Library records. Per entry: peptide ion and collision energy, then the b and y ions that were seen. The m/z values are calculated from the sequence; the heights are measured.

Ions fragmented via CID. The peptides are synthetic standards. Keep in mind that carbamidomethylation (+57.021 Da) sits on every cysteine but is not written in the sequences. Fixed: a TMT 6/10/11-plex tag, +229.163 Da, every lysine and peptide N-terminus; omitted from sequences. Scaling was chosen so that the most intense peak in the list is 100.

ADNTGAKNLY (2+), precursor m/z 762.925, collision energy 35
301.207;8 (b1)
416.234;49 (b2)
530.277;8 (b3)
558.824;25 (b7^2)
615.846;100 (b8^2)
631.325;8 (b4)
672.388;89 (b9^2)
688.346;8 (b5)
766.466;2 (y4)
837.503;6 (y5)
894.525;18 (y6)
995.572;12 (y7)
1109.615;53 (y8)
1116.641;1 (b7)
1224.642;11 (y9)

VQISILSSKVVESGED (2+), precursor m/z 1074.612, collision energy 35
329.239;4 (b1)
457.297;17 (b2)
570.381;12 (b3)
633.325;2 (y10^2)
657.413;20 (b4)
707.955;22 (b9^2)
734.320;1 (y7)
746.409;2 (y12^2)
757.490;49 (b10^2)
770.497;17 (b5)
789.925;3 (y13^2)
807.024;58 (b11^2)
846.467;3 (y14^2)
871.545;82 (b12^2)
883.581;21 (b6)
910.496;4 (y15^2)
915.061;18 (b13^2)
943.572;19 (b14^2)
970.613;14 (b7)
1008.093;100 (b15^2)
1057.646;19 (b8)
1091.578;6 (y8)
1178.610;10 (y9)
1265.642;22 (y10)
1378.726;18 (y11)
1414.903;7 (b9)
1491.810;5 (y12)
1513.972;8 (b10)
1578.842;18 (y13)
1613.040;3 (b11)
1691.927;5 (y14)
1819.985;7 (y15)

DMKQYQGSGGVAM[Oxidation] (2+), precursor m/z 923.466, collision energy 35
345.197;6 (b1)
626.842;11 (b6^2)
698.868;9 (b8^2)
727.379;11 (b9^2)
755.890;43 (b10^2)
805.424;87 (b11^2)
833.496;4 (b3)
840.943;100 (b12^2)
961.554;4 (b4)
1124.617;4 (b5)
1252.676;11 (b6)
1396.729;4 (b8)
1501.734;4 (y12)
1510.772;2 (b10)

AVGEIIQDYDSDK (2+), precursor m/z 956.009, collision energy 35
301.207;12 (b1)
376.276;69 (y1)
400.276;19 (b2)
457.297;11 (b3)
491.303;6 (y2)
578.335;79 (y3)
586.340;67 (b4)
693.362;13 (y4)
699.424;61 (b5)
756.375;2 (y11^2)
805.909;1 (y12^2)
812.508;50 (b6)
856.425;100 (y5)
940.567;21 (b7)
971.452;20 (y6)
1055.593;94 (b8)
1099.510;24 (y7)
1212.595;49 (y8)
1218.657;11 (b9)
1325.679;26 (y9)
1333.684;71 (b10)
1420.716;4 (b11)
1454.721;4 (y10)
1511.743;28 (y11)
1535.743;54 (b12)
1610.811;14 (y12)

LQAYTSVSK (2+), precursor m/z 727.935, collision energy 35
343.254;60 (b1)
376.276;32 (y1)
463.308;79 (y2)
471.313;76 (b2)
542.350;54 (b3)
562.376;27 (y3)
649.408;74 (y4)
705.413;87 (b4)
750.456;83 (y5)
806.461;33 (b5)
893.493;25 (b6)
913.519;84 (y6)
984.556;87 (y7)
992.561;32 (b7)
1079.593;23 (b8)
1112.615;100 (y8)

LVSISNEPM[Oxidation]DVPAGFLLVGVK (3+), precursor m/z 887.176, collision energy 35
343.254;5 (b1)
376.276;51 (y1)
429.305;3 (y6^2)
442.323;7 (b2)
475.344;49 (y2)
529.355;3 (b3)
532.366;100 (y3)
615.395;46 (y10^2)
631.434;33 (y4)
642.439;14 (b4)
664.929;3 (y11^2)
722.442;3 (y12^2)
729.471;5 (b5)
744.518;24 (y5)
795.960;3 (y13^2)
843.514;16 (b6)
844.486;16 (y14^2)
857.602;14 (y6)
909.008;1 (y15^2)
972.556;28 (b7)
1004.671;3 (y7)
1009.545;3 (y17^2)
1061.692;5 (y8)
1066.087;30 (y18^2)
1109.603;1 (y19^2)
1132.729;3 (y9)
1159.137;4 (y20^2)
1216.645;3 (b9)
1229.782;49 (y10)
1328.850;1 (y11)
1331.671;3 (b10)
1430.740;75 (b11)
1598.830;3 (b13)
1802.920;1 (b15)

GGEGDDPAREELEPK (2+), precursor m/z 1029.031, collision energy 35
473.328;24 (y2)
530.277;1 (b4)
602.371;1 (y3)
645.304;22 (b5)
649.369;38 (y9^2)
706.883;6 (y10^2)
715.455;4 (y4)
760.331;84 (b6)
792.907;7 (y12^2)
844.498;2 (y5)
973.540;2 (y6)
1084.522;1 (b9)
1129.641;1 (y7)
1213.565;2 (b10)
1297.731;100 (y9)
1342.607;5 (b11)
1412.758;15 (y10)
1455.691;2 (b12)
1584.807;19 (y12)

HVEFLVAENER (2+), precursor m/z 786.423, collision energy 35
359.180;3 (y6^2)
367.229;66 (b1)
418.204;34 (y3)
428.250;10 (b5^2)
466.298;45 (b2)
477.784;10 (b6^2)
513.303;17 (b7^2)
547.247;14 (y4)
595.340;76 (b3)
603.312;7 (y10^2)
618.284;31 (y5)
634.845;10 (b9^2)
699.367;7 (b10^2)
717.353;34 (y6)
742.409;41 (b4)
830.437;34 (y7)
855.493;62 (b5)
954.561;66 (b6)
977.505;83 (y8)
1025.598;28 (b7)
1106.548;100 (y9)
1154.641;41 (b8)
1205.616;97 (y10)
1268.684;3 (b9)
1397.726;31 (b10)